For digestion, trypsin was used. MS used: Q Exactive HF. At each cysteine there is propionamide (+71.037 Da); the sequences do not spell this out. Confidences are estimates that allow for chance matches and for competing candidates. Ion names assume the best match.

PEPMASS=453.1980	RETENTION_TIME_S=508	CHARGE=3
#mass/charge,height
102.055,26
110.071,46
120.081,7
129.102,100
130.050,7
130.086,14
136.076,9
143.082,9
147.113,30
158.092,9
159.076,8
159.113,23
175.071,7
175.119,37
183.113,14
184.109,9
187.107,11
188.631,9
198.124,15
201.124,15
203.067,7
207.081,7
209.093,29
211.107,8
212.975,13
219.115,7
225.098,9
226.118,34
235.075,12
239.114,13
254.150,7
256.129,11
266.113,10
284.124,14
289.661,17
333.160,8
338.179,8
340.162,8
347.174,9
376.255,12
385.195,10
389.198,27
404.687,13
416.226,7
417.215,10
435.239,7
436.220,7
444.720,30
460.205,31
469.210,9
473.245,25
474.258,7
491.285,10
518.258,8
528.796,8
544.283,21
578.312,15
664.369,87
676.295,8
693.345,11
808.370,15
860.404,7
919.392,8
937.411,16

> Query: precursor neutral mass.
In daltons, 1356.572, from (m/z − 1.00728) × 3.

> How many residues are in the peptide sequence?
It has 12 residues.

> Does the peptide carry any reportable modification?
Yes, as follows: oxidation on M1.

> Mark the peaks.
m/z 147.113: y1
m/z 376.255: y3
m/z 188.631: y3^2
m/z 491.285: y4
m/z 578.312: y5
m/z 289.661: y5^2
m/z 693.345: y6
m/z 347.174: y6^2
m/z 808.370: y7
m/z 404.687: y7^2
m/z 937.411: y8
m/z 469.210: y8^2
m/z 235.075: b2
m/z 129.102: y1-18
m/z 130.086: y1-17
m/z 474.258: y4-17
m/z 919.392: y8-18
m/z 460.205: y8-18^2
m/z 207.081: a2
m/z 102.055: imm E

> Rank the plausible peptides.
M(+15.99)SSVEDDSDTKK
Probability correct: 99%

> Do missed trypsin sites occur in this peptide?
Yes: after K11 (1 in all).